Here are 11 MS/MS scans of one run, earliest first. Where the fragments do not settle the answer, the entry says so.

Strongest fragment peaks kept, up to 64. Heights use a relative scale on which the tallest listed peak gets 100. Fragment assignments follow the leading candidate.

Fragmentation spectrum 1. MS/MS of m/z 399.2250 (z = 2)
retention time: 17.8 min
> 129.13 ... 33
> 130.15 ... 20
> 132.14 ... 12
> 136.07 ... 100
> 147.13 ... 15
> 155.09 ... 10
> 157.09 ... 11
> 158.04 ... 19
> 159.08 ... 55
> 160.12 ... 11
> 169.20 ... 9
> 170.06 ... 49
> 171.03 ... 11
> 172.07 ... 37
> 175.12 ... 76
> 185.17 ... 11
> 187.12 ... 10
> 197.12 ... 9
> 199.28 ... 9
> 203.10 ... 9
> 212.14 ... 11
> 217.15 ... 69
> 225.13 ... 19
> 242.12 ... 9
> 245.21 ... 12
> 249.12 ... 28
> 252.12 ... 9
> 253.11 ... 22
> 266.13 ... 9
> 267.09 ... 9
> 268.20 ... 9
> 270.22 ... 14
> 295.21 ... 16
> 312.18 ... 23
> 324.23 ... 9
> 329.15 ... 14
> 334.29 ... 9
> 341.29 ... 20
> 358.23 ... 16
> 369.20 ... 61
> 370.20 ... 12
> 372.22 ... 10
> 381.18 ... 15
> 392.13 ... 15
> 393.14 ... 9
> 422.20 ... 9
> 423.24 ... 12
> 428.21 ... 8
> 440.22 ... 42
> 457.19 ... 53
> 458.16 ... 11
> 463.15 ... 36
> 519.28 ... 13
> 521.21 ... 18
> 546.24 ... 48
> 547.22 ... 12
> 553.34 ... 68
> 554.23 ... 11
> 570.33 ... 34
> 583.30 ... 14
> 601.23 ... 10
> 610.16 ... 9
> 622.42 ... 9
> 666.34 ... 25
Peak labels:
175.12 y1
217.15 a2
553.34 y5
369.20 y3
440.22 y4
666.34 y6
312.18 y2
358.23 b3
245.21 b2
423.24 y4-NH3
370.20 y3 13C
554.23 y5 13C
157.09 y1-H2O
Candidate peptides: {"MILAGHR": 0.99}

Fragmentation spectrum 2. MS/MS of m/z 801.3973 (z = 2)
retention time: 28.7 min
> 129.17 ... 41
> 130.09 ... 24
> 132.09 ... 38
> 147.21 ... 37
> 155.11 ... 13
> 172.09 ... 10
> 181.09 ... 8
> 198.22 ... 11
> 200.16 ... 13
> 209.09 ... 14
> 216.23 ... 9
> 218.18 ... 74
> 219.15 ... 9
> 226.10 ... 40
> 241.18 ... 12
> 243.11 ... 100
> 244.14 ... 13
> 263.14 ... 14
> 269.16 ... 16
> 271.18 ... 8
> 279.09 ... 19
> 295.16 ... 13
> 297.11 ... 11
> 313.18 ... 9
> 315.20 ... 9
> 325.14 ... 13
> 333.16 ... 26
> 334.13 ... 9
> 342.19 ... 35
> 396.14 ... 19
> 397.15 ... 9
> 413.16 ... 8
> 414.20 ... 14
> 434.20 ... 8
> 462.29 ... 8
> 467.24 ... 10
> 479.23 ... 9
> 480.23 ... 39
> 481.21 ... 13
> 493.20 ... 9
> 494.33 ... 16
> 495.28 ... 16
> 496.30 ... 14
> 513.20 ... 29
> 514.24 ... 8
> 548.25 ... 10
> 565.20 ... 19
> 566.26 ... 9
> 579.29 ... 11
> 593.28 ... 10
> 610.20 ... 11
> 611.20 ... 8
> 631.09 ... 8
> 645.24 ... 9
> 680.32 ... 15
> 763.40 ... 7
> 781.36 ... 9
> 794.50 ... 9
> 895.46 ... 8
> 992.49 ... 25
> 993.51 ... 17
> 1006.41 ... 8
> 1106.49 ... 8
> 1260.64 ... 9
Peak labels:
129.17 y1-H2O
226.10 y2-H2O
147.21 y1
513.20 b5
992.49 y10
993.51 y10 13C
495.28 y5 or b5-H2O
200.16 a2
297.11 b3-H2O
610.20 b6
593.28 b6-NH3
315.20 b3
514.24 b5 13C
Candidate peptides: {"NLSPTPASPNQGPPPQ": 0.50}

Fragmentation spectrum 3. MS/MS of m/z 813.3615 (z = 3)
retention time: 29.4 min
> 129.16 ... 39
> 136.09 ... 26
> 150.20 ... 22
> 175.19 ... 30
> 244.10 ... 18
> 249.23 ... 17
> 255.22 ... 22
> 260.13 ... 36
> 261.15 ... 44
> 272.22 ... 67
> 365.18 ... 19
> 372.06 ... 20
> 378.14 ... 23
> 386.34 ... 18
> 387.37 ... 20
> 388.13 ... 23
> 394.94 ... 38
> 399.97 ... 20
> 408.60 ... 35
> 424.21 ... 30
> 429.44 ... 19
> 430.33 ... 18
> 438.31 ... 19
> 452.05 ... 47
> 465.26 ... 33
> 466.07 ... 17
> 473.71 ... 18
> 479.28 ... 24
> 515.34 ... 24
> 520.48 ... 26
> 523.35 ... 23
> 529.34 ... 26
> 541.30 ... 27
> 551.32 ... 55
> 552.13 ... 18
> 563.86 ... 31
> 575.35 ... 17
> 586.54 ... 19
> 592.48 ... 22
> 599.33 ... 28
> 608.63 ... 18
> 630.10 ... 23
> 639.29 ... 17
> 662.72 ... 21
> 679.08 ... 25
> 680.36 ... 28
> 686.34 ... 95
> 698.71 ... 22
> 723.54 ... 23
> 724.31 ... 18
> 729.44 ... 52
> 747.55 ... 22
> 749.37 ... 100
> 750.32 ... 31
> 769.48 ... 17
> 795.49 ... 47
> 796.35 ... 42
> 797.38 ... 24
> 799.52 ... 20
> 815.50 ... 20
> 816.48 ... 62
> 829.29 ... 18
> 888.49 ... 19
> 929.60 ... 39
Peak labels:
816.48 b7
551.32 b5
929.60 b8
260.13 y2-H2O
465.26 b8++
529.34 b9++
150.20 y1
799.52 b7-NH3
888.49 y7-NH3
552.13 b5 13C
608.63 b11++
Candidate peptides: {"AENHVQHLQSAC[+57.0215]ASSHQFQQM": 0.90}

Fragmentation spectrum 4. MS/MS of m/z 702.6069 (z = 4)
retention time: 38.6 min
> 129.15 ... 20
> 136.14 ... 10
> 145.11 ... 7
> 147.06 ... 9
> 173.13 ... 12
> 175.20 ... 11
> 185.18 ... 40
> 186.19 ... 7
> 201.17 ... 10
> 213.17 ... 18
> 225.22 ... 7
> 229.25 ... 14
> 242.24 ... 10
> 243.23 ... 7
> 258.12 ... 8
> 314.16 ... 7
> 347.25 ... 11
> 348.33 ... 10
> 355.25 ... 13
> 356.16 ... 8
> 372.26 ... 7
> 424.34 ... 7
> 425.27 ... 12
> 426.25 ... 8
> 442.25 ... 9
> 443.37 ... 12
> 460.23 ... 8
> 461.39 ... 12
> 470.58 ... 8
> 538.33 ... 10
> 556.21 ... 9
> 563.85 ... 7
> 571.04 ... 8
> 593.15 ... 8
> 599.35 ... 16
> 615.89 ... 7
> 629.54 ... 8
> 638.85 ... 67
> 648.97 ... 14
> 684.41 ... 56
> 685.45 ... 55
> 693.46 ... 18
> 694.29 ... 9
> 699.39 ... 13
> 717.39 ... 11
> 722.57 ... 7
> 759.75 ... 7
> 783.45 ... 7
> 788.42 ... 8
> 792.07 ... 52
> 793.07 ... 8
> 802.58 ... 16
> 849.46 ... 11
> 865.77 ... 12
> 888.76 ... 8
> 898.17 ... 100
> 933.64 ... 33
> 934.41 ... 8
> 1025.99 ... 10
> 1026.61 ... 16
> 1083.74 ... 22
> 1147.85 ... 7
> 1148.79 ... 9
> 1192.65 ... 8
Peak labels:
898.17 y17++
684.41 y20+++
792.07 y15++
185.18 a2
933.64 y18++
1083.74 y21++
693.46 y6-NH3
213.17 b2
599.35 y11++ or y17+++
648.97 y12++
699.39 y13++
865.77 y25+++
175.20 y1
849.46 y16++
1025.99 y20++
538.33 y4-H2O
694.29 y6-NH3 13C
556.21 y4
314.16 b3
563.85 y10++
Candidate peptides: {"IVTAQEN[+0.9840]GKAPDGQTVAGEVMGPQRPR": 0.98}

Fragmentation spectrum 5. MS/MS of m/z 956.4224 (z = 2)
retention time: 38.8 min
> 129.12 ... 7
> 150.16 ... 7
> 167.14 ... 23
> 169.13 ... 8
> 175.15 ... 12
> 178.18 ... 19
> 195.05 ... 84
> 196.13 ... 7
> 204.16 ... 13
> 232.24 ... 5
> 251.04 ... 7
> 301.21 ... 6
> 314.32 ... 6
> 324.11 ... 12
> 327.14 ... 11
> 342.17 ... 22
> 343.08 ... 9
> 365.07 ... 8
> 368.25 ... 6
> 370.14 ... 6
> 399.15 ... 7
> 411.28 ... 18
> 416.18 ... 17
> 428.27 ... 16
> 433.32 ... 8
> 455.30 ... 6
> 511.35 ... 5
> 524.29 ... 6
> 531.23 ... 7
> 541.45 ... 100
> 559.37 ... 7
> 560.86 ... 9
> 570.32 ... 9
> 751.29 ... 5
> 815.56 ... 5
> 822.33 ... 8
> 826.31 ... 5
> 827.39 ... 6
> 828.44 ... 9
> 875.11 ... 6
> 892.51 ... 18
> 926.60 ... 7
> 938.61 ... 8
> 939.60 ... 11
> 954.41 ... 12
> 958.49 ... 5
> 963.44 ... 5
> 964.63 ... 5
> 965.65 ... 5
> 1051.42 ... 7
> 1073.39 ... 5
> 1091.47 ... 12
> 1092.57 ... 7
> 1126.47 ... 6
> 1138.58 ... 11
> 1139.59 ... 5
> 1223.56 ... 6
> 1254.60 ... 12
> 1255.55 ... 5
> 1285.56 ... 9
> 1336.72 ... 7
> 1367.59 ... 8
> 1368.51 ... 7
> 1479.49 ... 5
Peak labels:
541.45 b5-H2O
195.05 b2
167.14 a2
342.17 b3
416.18 y4-NH3
204.16 y2
1091.47 y10
954.41 y9
324.11 b3-H2O
1254.60 y11
570.32 y5
433.32 y4
1092.57 y10 13C
531.23 a5
129.12 y1-H2O
1336.72 y12-NH3
399.15 b4
559.37 b5
314.32 a3
301.21 y3-H2O
1255.55 y11 13C
958.49 b8
1073.39 y10-H2O
1479.49 b13
Candidate peptides: {"GHFGC[+57.0215]VYHGTLLDNDGK and a sodium ion in place of a proton (+21.982 Da), position not fixed by the fragments": 0.90}

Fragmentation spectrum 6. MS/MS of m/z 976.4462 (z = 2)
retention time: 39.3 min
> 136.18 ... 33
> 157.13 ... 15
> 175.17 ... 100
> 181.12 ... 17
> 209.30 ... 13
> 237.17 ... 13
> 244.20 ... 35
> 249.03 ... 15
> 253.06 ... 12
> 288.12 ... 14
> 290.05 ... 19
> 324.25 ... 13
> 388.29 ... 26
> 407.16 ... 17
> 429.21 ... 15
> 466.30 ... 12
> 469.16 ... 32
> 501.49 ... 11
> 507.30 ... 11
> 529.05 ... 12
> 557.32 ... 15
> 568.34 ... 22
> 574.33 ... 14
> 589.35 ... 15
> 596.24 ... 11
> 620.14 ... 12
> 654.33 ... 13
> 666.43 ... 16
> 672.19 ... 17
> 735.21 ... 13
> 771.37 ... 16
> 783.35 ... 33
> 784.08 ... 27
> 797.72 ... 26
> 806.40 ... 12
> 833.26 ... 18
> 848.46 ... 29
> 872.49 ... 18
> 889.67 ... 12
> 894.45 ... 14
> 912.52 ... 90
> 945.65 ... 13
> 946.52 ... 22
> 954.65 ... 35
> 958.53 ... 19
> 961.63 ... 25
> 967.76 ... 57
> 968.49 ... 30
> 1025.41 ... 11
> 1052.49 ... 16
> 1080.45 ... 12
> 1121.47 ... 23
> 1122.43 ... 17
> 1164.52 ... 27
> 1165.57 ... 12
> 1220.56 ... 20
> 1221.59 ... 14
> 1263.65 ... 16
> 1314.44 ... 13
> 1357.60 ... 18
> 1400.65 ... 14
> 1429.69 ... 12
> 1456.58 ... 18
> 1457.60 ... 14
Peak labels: no ion series assigned
Candidate peptides: not identified

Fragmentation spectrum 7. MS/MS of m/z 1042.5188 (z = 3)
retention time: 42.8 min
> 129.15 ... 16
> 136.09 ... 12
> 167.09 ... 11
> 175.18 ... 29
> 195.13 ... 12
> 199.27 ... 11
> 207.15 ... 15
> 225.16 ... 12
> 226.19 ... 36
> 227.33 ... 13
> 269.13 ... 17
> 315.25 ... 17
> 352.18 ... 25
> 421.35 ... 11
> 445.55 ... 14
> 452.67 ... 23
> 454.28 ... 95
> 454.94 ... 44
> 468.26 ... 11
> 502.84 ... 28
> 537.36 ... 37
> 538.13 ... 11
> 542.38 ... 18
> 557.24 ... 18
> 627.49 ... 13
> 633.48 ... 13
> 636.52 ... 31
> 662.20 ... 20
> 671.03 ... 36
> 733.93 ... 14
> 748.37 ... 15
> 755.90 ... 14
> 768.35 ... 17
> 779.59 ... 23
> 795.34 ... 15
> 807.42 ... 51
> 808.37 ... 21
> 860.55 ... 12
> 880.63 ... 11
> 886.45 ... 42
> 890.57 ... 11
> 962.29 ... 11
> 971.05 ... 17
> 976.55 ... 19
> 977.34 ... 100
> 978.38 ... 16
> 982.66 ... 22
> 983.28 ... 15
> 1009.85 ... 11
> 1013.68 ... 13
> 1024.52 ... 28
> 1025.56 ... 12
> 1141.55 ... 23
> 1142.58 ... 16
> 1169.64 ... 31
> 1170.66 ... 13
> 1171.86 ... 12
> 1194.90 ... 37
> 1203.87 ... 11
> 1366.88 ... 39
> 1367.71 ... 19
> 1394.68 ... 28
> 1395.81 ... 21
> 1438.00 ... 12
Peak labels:
175.18 y1
1141.55 b9-H2O
779.59 b13++
982.66 y8
557.24 y15+++
768.35 b6
733.93 y13++
Candidate peptides: {"MKFDVFEDFISPTTAAQTLLFTAC[+57.0215]SKR selected as M+1": 0.30}

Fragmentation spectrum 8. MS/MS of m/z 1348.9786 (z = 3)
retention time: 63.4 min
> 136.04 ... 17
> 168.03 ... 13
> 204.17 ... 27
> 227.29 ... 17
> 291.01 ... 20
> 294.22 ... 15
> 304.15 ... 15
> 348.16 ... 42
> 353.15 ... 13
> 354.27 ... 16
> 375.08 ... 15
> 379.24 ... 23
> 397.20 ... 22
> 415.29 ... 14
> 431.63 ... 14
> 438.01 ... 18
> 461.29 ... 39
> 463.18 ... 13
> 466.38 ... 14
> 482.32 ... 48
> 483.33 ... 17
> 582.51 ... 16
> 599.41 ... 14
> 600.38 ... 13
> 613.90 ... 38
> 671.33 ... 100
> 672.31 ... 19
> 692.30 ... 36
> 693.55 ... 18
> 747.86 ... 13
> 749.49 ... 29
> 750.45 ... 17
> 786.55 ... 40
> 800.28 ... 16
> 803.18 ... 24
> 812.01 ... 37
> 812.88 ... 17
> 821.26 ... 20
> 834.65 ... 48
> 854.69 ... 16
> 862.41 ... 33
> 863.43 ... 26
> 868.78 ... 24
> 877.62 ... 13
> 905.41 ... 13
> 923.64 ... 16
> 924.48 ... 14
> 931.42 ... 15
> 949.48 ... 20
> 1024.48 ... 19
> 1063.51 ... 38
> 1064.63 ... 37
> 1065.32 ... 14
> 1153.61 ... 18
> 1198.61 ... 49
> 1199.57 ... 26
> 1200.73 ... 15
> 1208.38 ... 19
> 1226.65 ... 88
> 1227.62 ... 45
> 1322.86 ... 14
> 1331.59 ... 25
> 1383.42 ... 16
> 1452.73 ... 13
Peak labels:
671.33 y7
1226.65 b11
482.32 b4
1227.62 b11 13C
348.16 y4
786.55 y8
461.29 y5
613.90 b11++
1063.51 b10
692.30 b6
862.41 b8
749.49 b7
204.17 y2
1331.59 b25++
291.01 y3
821.26 b15++
949.48 b9
672.31 y7 13C
1024.48 y10
1153.61 y11
136.04 Imm-Y
483.33 b4 13C
750.45 b7 13C
923.64 y9
294.22 b2
931.42 b9-H2O or b26+++
877.62 b16++
353.15 a3
905.41 y9-H2O
1452.73 b13
Candidate peptides: {"RHSTPIGISNYPESTIATSDVMSESMVETHDPILGSGK selected as M+1": 0.99}

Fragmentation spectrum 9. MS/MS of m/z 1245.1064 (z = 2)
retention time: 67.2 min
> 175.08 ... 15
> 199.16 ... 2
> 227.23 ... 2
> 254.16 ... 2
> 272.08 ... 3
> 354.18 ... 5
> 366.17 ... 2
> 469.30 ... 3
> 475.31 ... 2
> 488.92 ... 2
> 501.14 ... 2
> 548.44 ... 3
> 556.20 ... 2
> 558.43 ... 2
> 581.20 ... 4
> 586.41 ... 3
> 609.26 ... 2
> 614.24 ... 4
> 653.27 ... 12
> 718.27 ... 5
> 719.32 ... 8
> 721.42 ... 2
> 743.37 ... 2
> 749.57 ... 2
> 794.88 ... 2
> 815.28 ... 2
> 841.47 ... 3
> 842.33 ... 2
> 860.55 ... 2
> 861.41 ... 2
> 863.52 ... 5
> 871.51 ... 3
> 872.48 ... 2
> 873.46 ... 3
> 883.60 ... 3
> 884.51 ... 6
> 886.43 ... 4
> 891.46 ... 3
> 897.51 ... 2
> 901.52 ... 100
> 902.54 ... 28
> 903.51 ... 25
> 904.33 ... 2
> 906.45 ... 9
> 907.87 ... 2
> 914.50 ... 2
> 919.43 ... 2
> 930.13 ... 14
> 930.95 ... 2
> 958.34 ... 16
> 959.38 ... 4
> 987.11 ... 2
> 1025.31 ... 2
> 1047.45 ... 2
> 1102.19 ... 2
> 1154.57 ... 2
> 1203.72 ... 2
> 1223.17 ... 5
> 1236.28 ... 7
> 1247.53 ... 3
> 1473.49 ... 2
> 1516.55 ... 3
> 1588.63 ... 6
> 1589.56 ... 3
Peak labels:
901.52 y8
902.54 y8 13C
175.08 y1
653.27 b6
1236.28 p-H2O++
1588.63 b14
884.51 y8-NH3
1589.56 b14 13C
272.08 b3
891.46 a8
1247.53 b11
548.44 y4
919.43 b8
1473.49 b13
1047.45 b9
254.16 b3-H2O
Candidate peptides: {"GLTMLDHEQVTPEDPGAQFLIR and a sodium ion in place of a proton (+21.982 Da), position not fixed by the fragments": 0.90}

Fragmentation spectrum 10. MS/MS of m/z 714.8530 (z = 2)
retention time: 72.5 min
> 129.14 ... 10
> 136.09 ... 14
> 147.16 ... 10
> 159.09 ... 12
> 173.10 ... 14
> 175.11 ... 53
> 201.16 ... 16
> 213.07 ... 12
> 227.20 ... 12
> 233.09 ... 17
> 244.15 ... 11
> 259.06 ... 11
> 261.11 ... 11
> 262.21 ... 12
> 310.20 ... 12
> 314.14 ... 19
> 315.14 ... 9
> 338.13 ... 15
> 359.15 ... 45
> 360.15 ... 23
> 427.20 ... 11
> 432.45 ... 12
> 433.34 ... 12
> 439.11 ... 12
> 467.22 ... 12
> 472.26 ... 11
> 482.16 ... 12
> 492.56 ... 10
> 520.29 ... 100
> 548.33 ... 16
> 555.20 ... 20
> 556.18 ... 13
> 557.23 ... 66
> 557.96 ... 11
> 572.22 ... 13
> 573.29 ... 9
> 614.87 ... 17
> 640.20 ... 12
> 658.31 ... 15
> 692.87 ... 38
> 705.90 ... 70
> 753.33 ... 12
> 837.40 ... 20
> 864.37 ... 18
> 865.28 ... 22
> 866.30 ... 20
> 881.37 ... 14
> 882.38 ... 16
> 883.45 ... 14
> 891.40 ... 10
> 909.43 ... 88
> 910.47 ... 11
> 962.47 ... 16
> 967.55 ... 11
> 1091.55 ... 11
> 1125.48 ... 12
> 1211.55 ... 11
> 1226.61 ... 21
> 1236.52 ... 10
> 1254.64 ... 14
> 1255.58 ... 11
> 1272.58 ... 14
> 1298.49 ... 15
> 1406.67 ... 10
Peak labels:
520.29 y4
909.43 b8
705.90 p-H2O++
175.11 y1
1226.61 a11
614.87 y10++
962.47 y8
201.16 b2
338.13 b3
658.31 y11++
881.37 a8
173.10 a2
1254.64 b11
439.11 a4
467.22 b4
310.20 a3
1255.58 b11 13C
910.47 b8 13C
1211.55 y10-NH3
1091.55 y9
891.40 b8-H2O
1236.52 b11-H2O
Candidate peptides: {"LSDETLIDIMTR + a sodium ion in place of a proton (+21.982 Da) (site open)": 0.90}

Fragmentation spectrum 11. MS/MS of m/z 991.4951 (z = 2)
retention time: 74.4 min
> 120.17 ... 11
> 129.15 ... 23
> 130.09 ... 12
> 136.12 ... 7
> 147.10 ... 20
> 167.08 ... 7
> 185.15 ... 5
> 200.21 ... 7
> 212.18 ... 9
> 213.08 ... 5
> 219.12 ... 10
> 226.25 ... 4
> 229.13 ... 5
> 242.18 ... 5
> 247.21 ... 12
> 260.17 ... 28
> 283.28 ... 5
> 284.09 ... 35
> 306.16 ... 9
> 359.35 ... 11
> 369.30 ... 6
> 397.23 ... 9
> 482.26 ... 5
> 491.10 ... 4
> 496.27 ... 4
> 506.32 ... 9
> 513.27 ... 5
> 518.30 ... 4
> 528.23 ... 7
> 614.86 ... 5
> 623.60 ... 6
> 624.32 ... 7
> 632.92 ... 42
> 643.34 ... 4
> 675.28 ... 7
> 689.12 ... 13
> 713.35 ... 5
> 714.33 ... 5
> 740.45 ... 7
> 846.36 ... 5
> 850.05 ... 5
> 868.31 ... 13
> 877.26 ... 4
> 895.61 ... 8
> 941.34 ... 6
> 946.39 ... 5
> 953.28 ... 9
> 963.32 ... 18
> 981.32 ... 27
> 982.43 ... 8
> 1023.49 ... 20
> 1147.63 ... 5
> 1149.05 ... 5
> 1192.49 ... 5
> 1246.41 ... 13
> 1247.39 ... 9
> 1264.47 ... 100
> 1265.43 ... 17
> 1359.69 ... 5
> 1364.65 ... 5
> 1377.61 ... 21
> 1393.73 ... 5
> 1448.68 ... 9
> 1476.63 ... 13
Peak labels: no ion series assigned
Candidate peptides: none found

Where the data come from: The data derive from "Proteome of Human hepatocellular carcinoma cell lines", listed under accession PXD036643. The sample material stems from Homo sapiens. Proteomic profiling of nine commonly used hepatocellular carcinoma cell lines, with each cell line's digest fractionated by high-pH reversed-phase chromatography into six fractions and analysed by data-dependent LC-MS/MS. The aim is a proteome overview of the cell lines and a spectral library for DIA quantification. The runs here are the six fractions of one replicate of the HCCLM3 cell line. Conditions of this sample: run type: fraction series; strain: HCCLM3; material: cultured cells; health: hepatocellular carcinoma; medium: DMEM with 10% fetal bovine serum; extract: whole-cell lysate tryptic peptides, high-pH reversed-phase fractionated; fraction: 4. Digestion was done with trypsin. Data were collected with HCD fragmentation on Q Exactive HF. Fragments were measured at unit resolution, so match them within 0.5 m/z.